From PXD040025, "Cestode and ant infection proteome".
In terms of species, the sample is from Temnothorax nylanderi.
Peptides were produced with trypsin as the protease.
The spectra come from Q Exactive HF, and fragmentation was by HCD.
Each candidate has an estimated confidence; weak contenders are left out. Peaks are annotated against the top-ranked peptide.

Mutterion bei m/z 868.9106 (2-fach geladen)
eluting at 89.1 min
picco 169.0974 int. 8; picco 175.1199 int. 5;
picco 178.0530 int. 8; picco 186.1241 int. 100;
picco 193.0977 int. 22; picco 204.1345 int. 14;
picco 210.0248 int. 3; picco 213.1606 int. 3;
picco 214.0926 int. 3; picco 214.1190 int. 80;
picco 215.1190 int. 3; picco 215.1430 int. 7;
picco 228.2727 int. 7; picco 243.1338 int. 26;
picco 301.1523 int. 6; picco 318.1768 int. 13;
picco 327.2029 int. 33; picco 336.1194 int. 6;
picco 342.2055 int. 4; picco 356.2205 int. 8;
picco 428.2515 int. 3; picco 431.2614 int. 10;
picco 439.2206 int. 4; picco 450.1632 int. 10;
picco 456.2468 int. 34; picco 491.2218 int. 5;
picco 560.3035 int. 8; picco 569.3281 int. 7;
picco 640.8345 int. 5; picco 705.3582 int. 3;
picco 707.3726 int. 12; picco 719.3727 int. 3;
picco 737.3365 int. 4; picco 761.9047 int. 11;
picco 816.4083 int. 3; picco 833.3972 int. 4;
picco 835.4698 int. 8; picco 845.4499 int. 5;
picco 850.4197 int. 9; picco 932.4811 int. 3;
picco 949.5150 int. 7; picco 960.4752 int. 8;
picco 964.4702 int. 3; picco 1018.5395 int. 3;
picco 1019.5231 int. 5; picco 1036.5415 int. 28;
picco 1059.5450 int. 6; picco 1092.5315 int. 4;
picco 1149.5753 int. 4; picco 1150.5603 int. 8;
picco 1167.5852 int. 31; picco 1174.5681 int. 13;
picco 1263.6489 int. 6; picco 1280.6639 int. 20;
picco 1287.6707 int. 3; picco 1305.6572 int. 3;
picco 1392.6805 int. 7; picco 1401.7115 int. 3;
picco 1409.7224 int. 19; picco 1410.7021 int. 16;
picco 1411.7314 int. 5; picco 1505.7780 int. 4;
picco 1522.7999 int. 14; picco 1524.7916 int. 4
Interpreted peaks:
175.1199	y1
491.2218	y4
845.4499	y7
960.4752	y8
1059.5450	y9
1174.5681	y10
1401.7115	y12
336.1194	b2
450.1632	b3
193.0977	a1
Rank 1: [Carbamidomethyl]-YDNIDVDQILSNDR
Certainty: outside chance, 35%
Runners-up: none
Measured neutral mass: 1735.807 Da